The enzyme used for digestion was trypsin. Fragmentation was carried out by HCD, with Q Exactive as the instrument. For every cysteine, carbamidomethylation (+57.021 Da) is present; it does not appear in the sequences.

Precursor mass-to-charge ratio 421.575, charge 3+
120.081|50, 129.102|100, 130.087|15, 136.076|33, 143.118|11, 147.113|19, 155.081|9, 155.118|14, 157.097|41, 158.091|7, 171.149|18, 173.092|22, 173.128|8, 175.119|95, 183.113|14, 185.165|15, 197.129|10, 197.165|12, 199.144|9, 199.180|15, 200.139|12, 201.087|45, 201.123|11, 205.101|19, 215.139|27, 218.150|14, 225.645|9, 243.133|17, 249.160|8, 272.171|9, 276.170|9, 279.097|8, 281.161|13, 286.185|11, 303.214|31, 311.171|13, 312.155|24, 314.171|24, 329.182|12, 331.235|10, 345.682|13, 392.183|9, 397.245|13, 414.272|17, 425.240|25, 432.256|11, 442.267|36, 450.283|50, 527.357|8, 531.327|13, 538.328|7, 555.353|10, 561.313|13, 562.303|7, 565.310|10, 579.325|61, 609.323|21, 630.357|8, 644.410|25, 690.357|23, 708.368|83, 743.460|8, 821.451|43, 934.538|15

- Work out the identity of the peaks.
  175.12 y1 | 708.37 y5 | 579.33 y4 | 120.08 F immonium | 450.28 y3 | 201.09 internal AE | 821.45 y6 | 442.27 b4 | 303.21 y2 | 215.14 internal EI-CO | 425.24 b4-NH3 | 312.16 b3-NH3 | 314.17 internal AEI | 690.36 y5-H2O | 173.09 internal AE-CO | 243.13 internal EI | 414.27 a4 | 934.54 y7 | 183.11 b2-NH3 | 345.68 y5-H2O 2+ | 561.31 y4-H2O | 311.17 b3-H2O | 281.16 y4-H2O 2+ | 329.18 b3 | 200.14 b2 | 286.19 y2-NH3 | 555.35 b5 | 276.17 internal FK | 225.65 y3 2+ | 527.36 a5 | 158.09 y1-NH3 | 562.30 y4-NH3 | 538.33 b5-NH3

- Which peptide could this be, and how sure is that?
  {"KAEIIEEFKR": "99%"}

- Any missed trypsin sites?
  The chain stayed uncut after K1 and K9, which makes 2.

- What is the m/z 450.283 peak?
  m/z 450.283 is assigned as y3, that is, the last 3 residues (FKR), charge 1+.